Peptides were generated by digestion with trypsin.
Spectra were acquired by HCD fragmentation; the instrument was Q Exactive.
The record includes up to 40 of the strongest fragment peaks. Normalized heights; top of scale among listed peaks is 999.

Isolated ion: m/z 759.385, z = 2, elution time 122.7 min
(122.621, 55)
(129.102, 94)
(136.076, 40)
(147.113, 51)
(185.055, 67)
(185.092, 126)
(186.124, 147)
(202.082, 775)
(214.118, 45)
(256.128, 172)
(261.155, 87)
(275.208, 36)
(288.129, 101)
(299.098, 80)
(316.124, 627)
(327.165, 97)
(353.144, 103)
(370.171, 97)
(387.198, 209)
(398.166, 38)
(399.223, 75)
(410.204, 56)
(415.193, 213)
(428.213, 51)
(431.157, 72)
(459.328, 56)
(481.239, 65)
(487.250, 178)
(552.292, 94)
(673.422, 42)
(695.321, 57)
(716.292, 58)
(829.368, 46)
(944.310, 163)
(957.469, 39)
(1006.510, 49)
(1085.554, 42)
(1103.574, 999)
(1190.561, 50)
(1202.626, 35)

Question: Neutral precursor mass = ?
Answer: That works out to 1516.755 Da: (m/z − 1.00728) × 2.

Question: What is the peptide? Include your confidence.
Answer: {"SNNVPSMDVDALKK": 0.99}

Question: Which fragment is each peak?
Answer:
- 129.10: y1-H2O
- 147.11: y1
- 185.06: b2-NH3
- 185.09: internal-PS
- 186.12: internal-NV-CO
- 202.08: b2
- 214.12: internal-NV
- 275.21: y2
- 288.13: a3
- 299.10: b3-NH3
- 316.12: b3
- 387.20: a4
- 398.17: b4-NH3
- 399.22: internal-VDAL
- 415.19: b4
- 431.16: internal-PSMD
- 459.33: y4
- 552.29: y10^2
- 673.42: y6
- 1085.55: y10-H2O
- 1103.57: y10

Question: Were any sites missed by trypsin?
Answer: Missed cleavages: 1; C-terminal to K13.